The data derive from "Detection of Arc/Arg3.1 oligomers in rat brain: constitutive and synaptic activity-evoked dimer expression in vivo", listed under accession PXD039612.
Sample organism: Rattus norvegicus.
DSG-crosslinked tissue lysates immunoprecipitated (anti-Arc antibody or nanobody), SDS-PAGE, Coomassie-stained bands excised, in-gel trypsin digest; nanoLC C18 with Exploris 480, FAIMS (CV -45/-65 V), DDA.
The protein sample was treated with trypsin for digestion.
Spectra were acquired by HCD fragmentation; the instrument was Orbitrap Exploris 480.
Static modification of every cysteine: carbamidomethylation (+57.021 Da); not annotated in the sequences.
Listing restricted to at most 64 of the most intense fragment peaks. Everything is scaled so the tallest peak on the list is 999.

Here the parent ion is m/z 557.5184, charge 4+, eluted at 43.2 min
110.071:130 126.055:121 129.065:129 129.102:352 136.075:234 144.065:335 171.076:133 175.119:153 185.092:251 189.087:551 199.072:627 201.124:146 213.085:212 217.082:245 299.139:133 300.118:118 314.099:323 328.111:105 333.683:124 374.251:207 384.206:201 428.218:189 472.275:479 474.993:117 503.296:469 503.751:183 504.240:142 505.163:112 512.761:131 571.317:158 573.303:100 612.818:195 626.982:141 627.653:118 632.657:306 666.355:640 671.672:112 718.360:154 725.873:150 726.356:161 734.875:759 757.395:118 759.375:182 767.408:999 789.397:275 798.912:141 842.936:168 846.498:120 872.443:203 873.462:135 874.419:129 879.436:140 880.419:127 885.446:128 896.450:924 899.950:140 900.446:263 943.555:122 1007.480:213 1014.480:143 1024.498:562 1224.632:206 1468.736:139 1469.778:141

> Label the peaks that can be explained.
{"175.12": "y1 +R", "374.25": "y3 +AK", "503.30": "y4 +E", "666.36": "y5 +Y", "333.68": "y5^2+", "767.41": "y6 +T", "384.21": "y6^2+", "896.45": "y7 +E", "1024.50": "y8 +Q", "512.76": "y8^2+", "1224.63": "y10 +SL", "612.82": "y10^2+", "1468.74": "y12 +PF", "734.88": "y12^2+", "798.91": "y13^2+ +K", "899.95": "y15^2+ +DS", "632.66": "y16^3+ +P", "217.08": "b2 +DT", "879.44": "y7-17", "1007.48": "y8-17", "503.75": "y8-18^2+", "504.24": "y8-17^2+", "725.87": "y12-18^2+", "726.36": "y12-17^2+", "199.07": "b2-18", "314.10": "b3-18", "189.09": "a2", "185.09": "DP-28 internal", "201.12": "SL internal", "213.09": "DP internal", "300.12": "PDS internal", "573.30": "PFSLQ internal", "136.08": "imm Y", "900.45": "y15^2+ isotope"}

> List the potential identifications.
DTDPDSKPFSLQETYEAKR (secure, 99%)

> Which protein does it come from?
Septin-11 (Septin11, B3GNI6), residues 309 to 327 (shared; other genes: 1).